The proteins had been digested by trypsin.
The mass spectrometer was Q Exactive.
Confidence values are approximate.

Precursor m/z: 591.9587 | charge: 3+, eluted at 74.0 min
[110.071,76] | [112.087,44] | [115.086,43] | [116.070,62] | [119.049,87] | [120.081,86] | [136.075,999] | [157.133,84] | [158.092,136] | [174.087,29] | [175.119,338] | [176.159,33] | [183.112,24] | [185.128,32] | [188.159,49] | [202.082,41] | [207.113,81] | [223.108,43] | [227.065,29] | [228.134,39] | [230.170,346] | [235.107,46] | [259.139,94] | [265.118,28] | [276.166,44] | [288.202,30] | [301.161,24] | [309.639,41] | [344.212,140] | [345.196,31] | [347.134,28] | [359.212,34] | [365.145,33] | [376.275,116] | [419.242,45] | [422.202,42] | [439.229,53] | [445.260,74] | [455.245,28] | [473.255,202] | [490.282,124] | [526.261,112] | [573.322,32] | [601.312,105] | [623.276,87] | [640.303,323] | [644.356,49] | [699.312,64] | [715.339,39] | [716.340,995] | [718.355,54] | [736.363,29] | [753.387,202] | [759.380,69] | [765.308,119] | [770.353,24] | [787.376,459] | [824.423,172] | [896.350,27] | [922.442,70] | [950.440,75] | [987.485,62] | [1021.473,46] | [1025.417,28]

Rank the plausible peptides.
[TMT6plex]-NEQDAYAINSYTR (prob. 0.99)

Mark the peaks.
175.12 -> y1; 276.17 -> y2; 439.23 -> y3; 526.26 -> y4; 640.30 -> y5; 753.39 -> y6; 824.42 -> y7; 987.49 -> y8; 344.21 -> b1; 473.26 -> b2; 601.31 -> b3; 716.34 -> b4; 787.38 -> b5; 950.44 -> b6; 1021.47 -> b7; 158.09 -> y1-NH3; 259.14 -> y2-NH3; 422.20 -> y3-NH3; 623.28 -> y5-NH3; 736.36 -> y6-NH3; 455.25 -> b2-H2O; 699.31 -> b4-NH3; 770.35 -> b5-NH3; 445.26 -> a2; 573.32 -> a3; 759.38 -> a5; 922.44 -> a6; 157.13 -> internal AI-CO; 174.09 -> internal NS-CO; 185.13 -> internal AI; 202.08 -> internal NS; 207.11 -> internal AY-CO; 228.13 -> internal IN; 235.11 -> internal AY; 265.12 -> internal YT; 347.13 -> internal NSY-H2O; 365.15 -> internal NSY; 112.09 -> immonium R-NH3; 136.08 -> immonium Y; 230.17 -> intact tag

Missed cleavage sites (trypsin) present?
Zero missed sites.